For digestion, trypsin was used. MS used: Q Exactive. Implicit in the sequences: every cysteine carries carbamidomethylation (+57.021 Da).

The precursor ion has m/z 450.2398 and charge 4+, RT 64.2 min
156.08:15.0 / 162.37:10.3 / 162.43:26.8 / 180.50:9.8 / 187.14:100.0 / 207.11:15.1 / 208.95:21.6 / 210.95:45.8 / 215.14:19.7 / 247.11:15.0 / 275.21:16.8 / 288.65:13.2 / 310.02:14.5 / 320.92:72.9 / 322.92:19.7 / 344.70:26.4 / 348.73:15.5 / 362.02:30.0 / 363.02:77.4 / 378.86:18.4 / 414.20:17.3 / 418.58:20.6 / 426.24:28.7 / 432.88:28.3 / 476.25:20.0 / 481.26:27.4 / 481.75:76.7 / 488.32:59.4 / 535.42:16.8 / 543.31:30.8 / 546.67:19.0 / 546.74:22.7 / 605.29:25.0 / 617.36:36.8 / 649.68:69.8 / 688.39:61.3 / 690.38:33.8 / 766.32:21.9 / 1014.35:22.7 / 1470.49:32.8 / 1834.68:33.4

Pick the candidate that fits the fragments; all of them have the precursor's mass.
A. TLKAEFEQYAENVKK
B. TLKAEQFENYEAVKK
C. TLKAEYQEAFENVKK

A

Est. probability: 0.99
Peak annotations:
275.21  y2 +KK
488.32  y4 +NV
617.36  y5 +E
688.39  y6 +A
344.70  y6^2
426.24  y7^2 +Y
215.14  b2 +TL
543.31  b5 +KAE
690.38  b6 +F
481.26  y8-18^2
481.75  y8-17^2
187.14  a2
476.25  internal-KAEF